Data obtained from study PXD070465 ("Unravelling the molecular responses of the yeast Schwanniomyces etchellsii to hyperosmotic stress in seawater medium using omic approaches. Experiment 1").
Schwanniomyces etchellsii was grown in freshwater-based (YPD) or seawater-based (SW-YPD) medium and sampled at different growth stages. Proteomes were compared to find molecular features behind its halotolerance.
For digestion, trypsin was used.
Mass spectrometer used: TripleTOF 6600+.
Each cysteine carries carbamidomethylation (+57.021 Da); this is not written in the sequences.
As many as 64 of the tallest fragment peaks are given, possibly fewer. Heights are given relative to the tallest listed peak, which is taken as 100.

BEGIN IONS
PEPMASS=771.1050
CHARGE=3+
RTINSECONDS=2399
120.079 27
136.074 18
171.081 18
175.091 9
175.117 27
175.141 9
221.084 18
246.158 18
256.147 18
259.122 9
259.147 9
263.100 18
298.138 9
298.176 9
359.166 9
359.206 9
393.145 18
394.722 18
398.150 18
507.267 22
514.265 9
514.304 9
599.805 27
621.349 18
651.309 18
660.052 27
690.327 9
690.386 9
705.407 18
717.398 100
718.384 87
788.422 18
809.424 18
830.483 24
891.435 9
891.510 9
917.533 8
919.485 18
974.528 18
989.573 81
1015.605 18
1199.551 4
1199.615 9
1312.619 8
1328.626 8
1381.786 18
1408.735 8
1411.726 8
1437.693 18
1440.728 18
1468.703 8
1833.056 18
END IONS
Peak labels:
y1 +R 175.117
y12 1381.786
y16++ 891.510
y18++ +PV 989.573
y18+++ 660.052
b7 718.384
y4-NH3 514.304
a7 690.386
internal-PVT 298.176
imm Y 136.074
Suggested sequence: YGIPVTSIVTLGDIITHLKDR - 90%
Formula: C105H175N27O31; Precursor error: -0.7 ppm; Explained intensity: 30%; Backbone bonds with an ion: 5 of 20; Stretches of unproven order: Y1-I3, P4-V5, T6-S7, I8-V9, T10-D20